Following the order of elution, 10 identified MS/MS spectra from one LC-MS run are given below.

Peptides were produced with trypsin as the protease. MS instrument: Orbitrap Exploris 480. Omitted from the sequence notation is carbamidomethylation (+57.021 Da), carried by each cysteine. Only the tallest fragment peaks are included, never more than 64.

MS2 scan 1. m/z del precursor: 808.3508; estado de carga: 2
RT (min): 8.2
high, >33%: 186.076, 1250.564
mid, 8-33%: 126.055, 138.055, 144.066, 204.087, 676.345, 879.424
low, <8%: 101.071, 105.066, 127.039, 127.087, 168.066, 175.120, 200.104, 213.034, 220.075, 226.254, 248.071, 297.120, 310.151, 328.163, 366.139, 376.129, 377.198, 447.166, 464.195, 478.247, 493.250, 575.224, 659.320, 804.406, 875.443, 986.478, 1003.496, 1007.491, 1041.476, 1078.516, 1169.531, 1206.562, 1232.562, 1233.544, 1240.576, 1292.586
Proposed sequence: SCQAQPTTMAR plus O-linked sugar of composition HexNAc1Hex1 (+365.132 Da), site not determined
Confidence in the match: 0.90
Assignments: {"immonium Q": 101.071, "HexNAc fragment": 138.055, "HexNAc fragment": 144.066, "HexNAc-2H2O": 168.066, "y1": 175.120, "HexNAc-H2O": 186.076, "int(QA)": 200.104, "HexNAc": 204.087, "a2": 220.075, "b2": 248.071, "int(QAQ)": 328.163, "HexHexNAc": 366.139, "b3": 376.129, "y3": 377.198, "b4": 447.166, "y4": 478.247, "y9-H2O++": 493.250, "b5": 575.224, "y6-NH3": 659.320, "y6": 676.345, "y7": 804.406, "y8": 875.443, "y9-NH3": 986.478, "y9": 1003.496, "Y0": 1250.564}

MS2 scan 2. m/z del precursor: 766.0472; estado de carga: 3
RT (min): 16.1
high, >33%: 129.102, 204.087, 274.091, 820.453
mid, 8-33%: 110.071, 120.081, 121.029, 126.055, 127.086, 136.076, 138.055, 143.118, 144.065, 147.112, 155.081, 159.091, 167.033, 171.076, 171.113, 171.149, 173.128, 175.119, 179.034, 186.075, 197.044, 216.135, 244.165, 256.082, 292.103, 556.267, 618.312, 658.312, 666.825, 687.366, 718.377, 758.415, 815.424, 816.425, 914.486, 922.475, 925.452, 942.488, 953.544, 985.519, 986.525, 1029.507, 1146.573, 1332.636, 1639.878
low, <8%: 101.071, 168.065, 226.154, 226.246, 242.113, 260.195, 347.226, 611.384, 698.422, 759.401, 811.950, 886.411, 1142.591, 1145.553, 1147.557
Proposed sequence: KLQQISPSAPGGESKI with O-linked sugar of composition HexNAc1Hex1NeuAc1 (+656.228 Da) (unlocalised)
Confidence in the match: 0.90
Assignments: {"immonium Q": 101.071, "int(PG-CO)": 127.086, "HexNAc fragment": 138.055, "HexNAc fragment": 144.065, "int(PG)": 155.081, "HexNAc-2H2O": 168.065, "HexNAc-H2O": 186.075, "HexNAc": 204.087, "int(SK)": 216.135, "y2": 260.195, "NeuAc-H2O": 274.091, "NeuAc": 292.103, "y3": 347.226, "int(PGGESK)": 556.267, "b5": 611.384, "y7": 687.366, "b6": 698.422, "y8": 758.415, "Y0++": 820.453, "y10-NH3": 925.452, "y10": 942.488, "b9": 953.544, "y11": 1029.507, "y12": 1142.591, "Y0": 1639.878}

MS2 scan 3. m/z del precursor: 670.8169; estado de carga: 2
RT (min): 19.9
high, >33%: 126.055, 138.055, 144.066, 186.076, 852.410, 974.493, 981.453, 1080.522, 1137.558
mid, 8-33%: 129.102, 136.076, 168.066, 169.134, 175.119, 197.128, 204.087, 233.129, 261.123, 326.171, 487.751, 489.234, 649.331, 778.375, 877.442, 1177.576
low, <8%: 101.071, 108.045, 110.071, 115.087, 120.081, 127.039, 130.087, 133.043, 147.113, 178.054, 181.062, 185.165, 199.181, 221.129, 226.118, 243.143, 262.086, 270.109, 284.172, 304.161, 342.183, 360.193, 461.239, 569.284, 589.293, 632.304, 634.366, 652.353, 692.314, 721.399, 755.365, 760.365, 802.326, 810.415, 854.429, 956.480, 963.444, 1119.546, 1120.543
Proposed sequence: YPVEPFT(O-HexNAc1)ER
Confidence in the match: 0.90
Formula: C61H89N13O21
Monoisotopic mass: 1339.6296 Da
Intensity explained: 64%
Stretches of unproven order: P5-T7
Assignments: {"immonium F": 120.081, "immonium Y": 136.076, "HexNAc fragment": 138.055, "HexNAc fragment": 144.066, "HexNAc-2H2O": 168.066, "int(PV-CO)": 169.134, "y1": 175.119, "HexNAc-H2O": 186.076, "int(PV)": 197.128, "HexNAc": 204.087, "a2": 233.129, "b2": 261.123, "y2": 304.161, "int(PVE)": 326.171, "b3-H2O": 342.183, "b3": 360.193, "a4": 461.239, "y8++": 487.751, "b4": 489.234, "Y0++": 569.284, "y5-NH3": 632.304, "y5": 649.331, "y6-H2O": 760.365, "y6": 778.375, "y7": 877.442, "y8-H2O": 956.480, "b8": 963.444, "y8": 974.493, "Y0": 1137.558}

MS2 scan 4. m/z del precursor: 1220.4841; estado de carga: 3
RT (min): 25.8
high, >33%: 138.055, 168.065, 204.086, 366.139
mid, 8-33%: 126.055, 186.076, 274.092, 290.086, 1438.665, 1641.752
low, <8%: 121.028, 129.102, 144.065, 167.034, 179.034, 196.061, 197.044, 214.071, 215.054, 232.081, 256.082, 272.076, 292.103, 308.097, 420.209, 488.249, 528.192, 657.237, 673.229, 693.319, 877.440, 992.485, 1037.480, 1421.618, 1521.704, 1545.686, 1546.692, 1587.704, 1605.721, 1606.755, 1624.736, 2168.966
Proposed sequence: N(HexNAc4Hex5NeuAc1NeuGc1)SSLCALCIGSEK
Confidence in the match: 0.90
Formula: C141H235N23O84S2
Monoisotopic mass: 3658.4266 Da
Intensity explained: 88%
Species: Bos taurus
Stretches of unproven order: N1-L4, A6-L7, C8-I9, G10-K13
Assignments: {"y1-H2O": 129.102, "HexNAc fragment": 138.055, "HexNAc fragment": 144.065, "HexNAc-2H2O": 168.065, "HexNAc-H2O": 186.076, "HexNAc": 204.086, "NeuAc-H2O": 274.092, "NeuGc-H2O": 290.086, "NeuAc": 292.103, "NeuGc": 308.097, "HexHexNAc": 366.139, "y4": 420.209, "Hex2HexNAc": 528.192, "HexHexNAcNeuAc": 657.237, "y6": 693.319, "y8": 877.440, "y9": 1037.480, "Y0": 1438.665, "Y1": 1641.752, "Y4": 2168.966}

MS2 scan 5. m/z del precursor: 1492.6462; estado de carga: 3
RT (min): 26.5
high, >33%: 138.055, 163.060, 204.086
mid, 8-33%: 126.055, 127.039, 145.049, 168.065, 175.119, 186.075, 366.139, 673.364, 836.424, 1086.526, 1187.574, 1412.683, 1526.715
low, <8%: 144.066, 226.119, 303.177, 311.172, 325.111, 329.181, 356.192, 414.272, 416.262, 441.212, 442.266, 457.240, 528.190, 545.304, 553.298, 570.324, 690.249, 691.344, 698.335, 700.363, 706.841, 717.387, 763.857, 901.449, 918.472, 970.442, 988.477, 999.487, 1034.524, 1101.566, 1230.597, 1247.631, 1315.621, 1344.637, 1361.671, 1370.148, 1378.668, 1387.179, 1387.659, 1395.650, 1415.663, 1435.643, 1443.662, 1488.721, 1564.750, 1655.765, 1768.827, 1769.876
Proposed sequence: ITNLQFN(HexNAc2Hex8)SSLENPQTSYYQELQR
Confidence in the match: 0.90
Formula: C185H291N35O92
Monoisotopic mass: 4474.9168 Da
Intensity explained: 78%
Stretches of unproven order: I1-N3, N7-S8
Assignments: {"HexNAc fragment": 138.055, "HexNAc fragment": 144.066, "HexNAc-2H2O": 168.065, "y1": 175.119, "HexNAc-H2O": 186.075, "HexNAc": 204.086, "int(PQ)": 226.119, "y2": 303.177, "b3-H2O": 311.172, "b3": 329.181, "int(NLQ)": 356.192, "HexHexNAc": 366.139, "a4": 414.272, "y3": 416.262, "int(NPQT)": 441.212, "b4": 442.266, "int(TNLQ)": 457.240, "Hex2HexNAc": 528.190, "y4": 545.304, "b5-NH3": 553.298, "b5": 570.324, "y5": 673.364, "y11-NH3++": 698.335, "b6-NH3": 700.363, "y11++": 706.841, "b6": 717.387, "y12++": 763.857, "y6": 836.424, "b8-NH3": 901.449, "b8": 918.472, "b9-NH3": 988.477, "y7": 999.487, "y8": 1086.526, "b10-NH3": 1101.566, "y9": 1187.574, "b11-NH3": 1230.597, "b11": 1247.631, "y10": 1315.621, "b12-NH3": 1344.637, "b12": 1361.671, "Y0++": 1387.179, "y11-NH3": 1395.650, "y11": 1412.683, "Y1++": 1488.721, "y12": 1526.715, "y13": 1655.765, "y14": 1768.827}

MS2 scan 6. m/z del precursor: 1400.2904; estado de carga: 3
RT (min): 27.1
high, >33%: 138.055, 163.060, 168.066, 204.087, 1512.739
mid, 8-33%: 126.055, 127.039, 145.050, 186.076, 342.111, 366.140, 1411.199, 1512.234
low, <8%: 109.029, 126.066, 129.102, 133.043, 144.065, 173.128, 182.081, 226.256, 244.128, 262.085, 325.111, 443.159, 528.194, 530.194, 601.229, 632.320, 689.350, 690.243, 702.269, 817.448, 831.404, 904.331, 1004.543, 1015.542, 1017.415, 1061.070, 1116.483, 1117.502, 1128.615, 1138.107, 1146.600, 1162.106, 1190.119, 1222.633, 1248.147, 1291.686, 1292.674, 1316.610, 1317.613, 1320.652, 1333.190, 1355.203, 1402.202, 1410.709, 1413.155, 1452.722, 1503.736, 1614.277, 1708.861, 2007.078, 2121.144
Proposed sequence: TVDKSTGKPTLYN(HexNAc2Hex6)VSLVLSDTASTCY
Confidence in the match: 0.90
Formula: C174H284N32O84S
Monoisotopic mass: 4197.8656 Da
Intensity explained: 68%
Stretches of unproven order: T1-T6, P9-T10, N13-V14, S15-L16, S19-D20
Assignments: {"immonium C(cam)": 133.043, "HexNAc fragment": 138.055, "HexNAc fragment": 144.065, "HexNAc-2H2O": 168.066, "a2": 173.128, "y1": 182.081, "HexNAc-H2O": 186.076, "HexNAc": 204.087, "int(DK)": 244.128, "int(TC)": 262.085, "y2": 342.111, "HexHexNAc": 366.140, "y3": 443.159, "Hex2HexNAc": 528.194, "y4": 530.194, "y5": 601.229, "b6": 632.320, "b7": 689.350, "y6": 702.269, "b8": 817.448, "y8": 904.331, "b10": 1015.542, "y9": 1017.415, "y10": 1116.483, "b11": 1128.615, "b12": 1291.686, "y12": 1316.610, "y12 isotope": 1317.613, "Y0++": 1410.709, "Y0++ isotope": 1411.199, "Y1++": 1512.234, "Y1++ isotope": 1512.739}

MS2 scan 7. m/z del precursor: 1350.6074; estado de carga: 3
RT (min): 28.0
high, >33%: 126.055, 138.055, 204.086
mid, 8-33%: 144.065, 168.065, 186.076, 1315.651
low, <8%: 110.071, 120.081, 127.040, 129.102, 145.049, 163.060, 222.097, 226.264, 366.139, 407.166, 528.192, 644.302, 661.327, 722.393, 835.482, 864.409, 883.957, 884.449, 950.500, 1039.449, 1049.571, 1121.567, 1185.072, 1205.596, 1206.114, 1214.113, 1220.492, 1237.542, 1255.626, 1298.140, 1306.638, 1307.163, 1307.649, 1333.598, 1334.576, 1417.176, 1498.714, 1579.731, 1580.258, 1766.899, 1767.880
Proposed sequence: AN(HexNAc4Hex5)LTNFPESGTFVVDISHLTHK
Confidence in the match: 0.90
Formula: C171H269N33O79
Monoisotopic mass: 4048.8046 Da
Intensity explained: 69%
Stretches of unproven order: A1-N2, L3-F6, P7-V13, S17-K22
Assignments: {"immonium H": 110.071, "immonium F": 120.081, "y1-H2O": 129.102, "HexNAc fragment": 138.055, "HexNAc fragment": 144.065, "HexNAc-2H2O": 168.065, "HexNAc-H2O": 186.076, "HexNAc": 204.086, "HexHexNAc": 366.139, "Hex2HexNAc": 528.192, "b6-NH3": 644.302, "b6": 661.327, "y6": 722.393, "y7": 835.482, "y16++": 883.957, "y8": 950.500, "y9": 1049.571, "y20++": 1121.567, "Y0++": 1214.113, "Y1++": 1315.651, "y16": 1766.899}

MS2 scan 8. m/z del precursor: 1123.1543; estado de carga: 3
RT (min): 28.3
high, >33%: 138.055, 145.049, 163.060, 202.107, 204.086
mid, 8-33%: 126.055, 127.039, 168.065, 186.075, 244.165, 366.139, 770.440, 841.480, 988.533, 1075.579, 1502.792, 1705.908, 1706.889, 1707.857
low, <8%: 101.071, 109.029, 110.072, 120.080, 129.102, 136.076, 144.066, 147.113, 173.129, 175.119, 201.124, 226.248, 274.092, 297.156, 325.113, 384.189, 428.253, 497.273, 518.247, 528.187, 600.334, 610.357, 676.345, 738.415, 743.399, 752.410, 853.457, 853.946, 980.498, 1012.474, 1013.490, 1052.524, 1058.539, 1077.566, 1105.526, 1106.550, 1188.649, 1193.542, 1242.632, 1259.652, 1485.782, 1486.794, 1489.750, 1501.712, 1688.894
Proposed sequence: SLN(HexNAc2Hex9)LSFAGLEQVPK
Confidence in the match: 0.90
Formula: C138H227N19O76
Monoisotopic mass: 3366.4482 Da
Intensity explained: 48%
Species: Homo sapiens
Stretches of unproven order: S1-L2, G8-L9, E10-V12
Assignments: {"immonium Q": 101.071, "immonium F": 120.080, "y1-H2O": 129.102, "HexNAc fragment": 138.055, "HexNAc fragment": 144.066, "y1": 147.113, "HexNAc-2H2O": 168.065, "a2": 173.129, "HexNAc-H2O": 186.075, "b2": 201.124, "HexNAc": 204.086, "y2": 244.165, "b3-H2O": 297.156, "HexHexNAc": 366.139, "b4": 428.253, "b5-H2O": 497.273, "Hex2HexNAc": 528.187, "y5": 600.334, "y7": 770.440, "y8": 841.480, "Y1++": 853.457, "y9": 988.533, "y10-NH3": 1058.539, "y10": 1075.579, "y11": 1188.649, "b12-NH3": 1242.632, "b12": 1259.652, "Y0": 1502.792, "Y1": 1705.908}

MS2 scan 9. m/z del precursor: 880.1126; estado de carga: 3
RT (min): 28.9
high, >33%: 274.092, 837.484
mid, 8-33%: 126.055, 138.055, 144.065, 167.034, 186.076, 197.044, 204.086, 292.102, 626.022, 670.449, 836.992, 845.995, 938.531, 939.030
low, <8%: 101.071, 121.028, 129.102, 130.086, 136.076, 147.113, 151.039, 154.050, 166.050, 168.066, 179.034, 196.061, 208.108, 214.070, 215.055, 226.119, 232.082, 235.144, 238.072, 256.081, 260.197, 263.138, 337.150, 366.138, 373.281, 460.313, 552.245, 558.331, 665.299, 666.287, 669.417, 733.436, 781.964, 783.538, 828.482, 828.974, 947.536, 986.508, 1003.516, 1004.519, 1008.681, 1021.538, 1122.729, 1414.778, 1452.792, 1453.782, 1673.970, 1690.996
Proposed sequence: QPQSQNPKLPLSILK plus O-linked sugar of composition HexNAc1Hex1NeuAc2 (+947.323 Da), site not determined
Confidence in the match: 0.90
Assignments: {"a1": 101.071, "y1-H2O": 129.102, "y1-NH3": 130.086, "HexNAc fragment": 138.055, "HexNAc fragment": 144.065, "y1": 147.113, "HexNAc-2H2O": 168.066, "HexNAc-H2O": 186.076, "HexNAc": 204.086, "b2-H2O": 208.108, "b2": 226.119, "y2": 260.197, "NeuAc-H2O": 274.092, "NeuAc": 292.102, "b3-NH3": 337.150, "HexHexNAc": 366.138, "y3": 373.281, "y4": 460.313, "b5-NH3": 552.245, "b6-H2O": 665.299, "b6-NH3": 666.287, "y12++": 669.417, "y6": 670.449, "y13++": 733.436, "y14++": 781.964, "y7": 783.538, "Y0++": 845.995, "Y1++": 947.536, "b9-NH3": 1004.519, "y9": 1008.681, "b9": 1021.538, "y10": 1122.729, "b13-NH3": 1414.778, "Y0": 1690.996}

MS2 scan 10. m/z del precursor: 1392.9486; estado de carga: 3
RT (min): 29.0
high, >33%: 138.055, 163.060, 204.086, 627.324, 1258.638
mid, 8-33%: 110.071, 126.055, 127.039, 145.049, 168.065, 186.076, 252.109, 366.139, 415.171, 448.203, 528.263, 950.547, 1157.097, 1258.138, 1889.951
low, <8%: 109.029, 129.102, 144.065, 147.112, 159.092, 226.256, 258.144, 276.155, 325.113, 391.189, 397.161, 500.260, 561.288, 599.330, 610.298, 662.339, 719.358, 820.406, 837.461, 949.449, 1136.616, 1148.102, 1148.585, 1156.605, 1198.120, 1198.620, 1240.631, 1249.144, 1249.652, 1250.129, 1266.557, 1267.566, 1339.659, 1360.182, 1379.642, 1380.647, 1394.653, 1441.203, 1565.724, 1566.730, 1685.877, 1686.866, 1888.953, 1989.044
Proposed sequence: HNYIVPILWLN(HexNAc2Hex9)ETGTIGDEK
Confidence in the match: 0.90
Formula: C176H278N28O87
Monoisotopic mass: 4175.8190 Da
Intensity explained: 67%
Stretches of unproven order: H1-N2, I4-V5, P6-I7, L10-N11, G17-D18
Assignments: {"immonium H": 110.071, "y1-H2O": 129.102, "HexNAc fragment": 138.055, "HexNAc fragment": 144.065, "y1": 147.112, "immonium W": 159.092, "HexNAc-2H2O": 168.065, "HexNAc-H2O": 186.076, "HexNAc": 204.086, "b2": 252.109, "y2-H2O": 258.144, "y2": 276.155, "HexHexNAc": 366.139, "b3-H2O": 397.161, "b3": 415.171, "y4": 448.203, "y5": 561.288, "a5": 599.330, "b5-NH3": 610.298, "b5": 627.324, "y6": 662.339, "y7": 719.358, "y8": 820.406, "b7": 837.461, "y9": 949.449, "b8": 950.547, "b9": 1136.616, "Y0++": 1156.605, "Y0++ isotope": 1157.097, "Y1++": 1258.138, "Y1++ isotope": 1258.638, "y15": 1685.877, "y15 isotope": 1686.866}